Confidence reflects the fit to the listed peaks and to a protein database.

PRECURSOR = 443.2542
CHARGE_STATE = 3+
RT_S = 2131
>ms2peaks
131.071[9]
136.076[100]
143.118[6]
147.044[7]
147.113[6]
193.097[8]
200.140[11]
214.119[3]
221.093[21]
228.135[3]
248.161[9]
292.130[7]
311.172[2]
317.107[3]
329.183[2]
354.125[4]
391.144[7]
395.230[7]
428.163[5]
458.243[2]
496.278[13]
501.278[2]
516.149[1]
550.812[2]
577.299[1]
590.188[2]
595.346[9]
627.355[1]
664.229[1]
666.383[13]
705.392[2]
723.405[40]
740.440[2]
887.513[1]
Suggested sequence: NLVNFLQSHKK
P(correct): 99%
Close rivals: none in contention
Chemical formula: C60H98N18O16
Mass error: -0.0 ppm
Backbone bonds with an ion: 6 of 10
Protein: Merozoite surface protein 9 (MSP9, Q8I5D2)
Position in protein: 116-126
Protein's organism: Plasmodium falciparum
Observed mass: 1326.741 Da
Order not shown by the fragments: N1-L2, Q7-K10
Peak identities: 147.113 y1 +K; 627.355 y5; 740.440 y6 +L; 887.513 y7 +F; 501.278 y8++ +N; 550.812 y9++ +V; 228.135 b2 +NL; 723.405 y6-NH3; 200.140 a2; 311.172 int LQS-H2O; 329.183 int LQS

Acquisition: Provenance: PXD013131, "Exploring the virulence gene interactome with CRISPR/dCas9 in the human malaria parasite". Biological source: Plasmodium falciparum 3D7. Conditions of this sample: strain: 3D7. The protein sample was treated with trypsin for digestion. Measured on Q Exactive HF-X (HCD).